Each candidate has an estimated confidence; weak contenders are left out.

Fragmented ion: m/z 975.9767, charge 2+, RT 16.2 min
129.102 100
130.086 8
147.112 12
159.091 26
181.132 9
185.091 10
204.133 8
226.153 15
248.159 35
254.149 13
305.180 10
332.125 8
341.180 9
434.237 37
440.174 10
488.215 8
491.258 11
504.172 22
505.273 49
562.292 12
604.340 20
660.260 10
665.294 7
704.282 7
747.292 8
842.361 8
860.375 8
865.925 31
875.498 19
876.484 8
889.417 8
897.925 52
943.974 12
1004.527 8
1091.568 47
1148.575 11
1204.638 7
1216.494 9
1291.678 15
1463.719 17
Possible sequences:
* [Carbamidomethyl]-VPSM[Oxidation]GDSISEGTIVAWTK | 0.85
Intensity explained: 87%; Backbone bonds with an ion: 14 of 17; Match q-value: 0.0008; Protein: Dihydrolipoyllysine-residue succinyltransferase component of 2-oxoglutarate dehydrogenase complex, mitochondrial (odhB, Q869Y7); Location: 78-95; Protein's organism: Dictyostelium discoideum; Precursor neutral mass: 1949.939 Da
Peak labels: 147.112 -> y1, 248.159 -> y2, 434.237 -> y3, 505.273 -> y4, 604.340 -> y5, 875.498 -> y8, 1004.527 -> y9, 1091.568 -> y10, 1204.638 -> y11, 1291.678 -> y12, 1463.719 -> y14, 897.925 -> y17^2+, 254.149 -> b2, 341.180 -> b3, 488.215 -> b4, 660.260 -> b6, 747.292 -> b7, 860.375 -> b8, 130.086 -> y1-NH3, 865.925 -> y17-CH4SO^2+, 889.417 -> y17-NH3^2+, 842.361 -> b8-H2O, 1216.494 -> b12-H2O, 129.102 -> a1, 226.153 -> a2, 943.974 -> p-CH4SO^2+, 185.091 -> internal PS, 332.125 -> internal PSM[Oxidation], 504.172 -> internal PSM[Oxidation]GD, 159.091 -> imm. W

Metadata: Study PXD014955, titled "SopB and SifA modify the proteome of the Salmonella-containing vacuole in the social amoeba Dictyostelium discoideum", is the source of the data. The study covers Dictyostelium discoideum and Salmonella enterica subsp. enterica serovar Typhimurium str. 14028S. Vacuole-enriched fractions run on NuPAGE 4-12% gel, each lane cut into 10 slices, reduced, alkylated, in-gel trypsin digestion, C18 desalting; nano-LC (EASY-nLC 1000, 15 cm C18, 30 min gradient) on Q Exactive Plus, DDA top-10 HCD. Experimental condition: fraction: gel slice 6. Proteins were cut into peptides with trypsin. Fragmentation mode: HCD.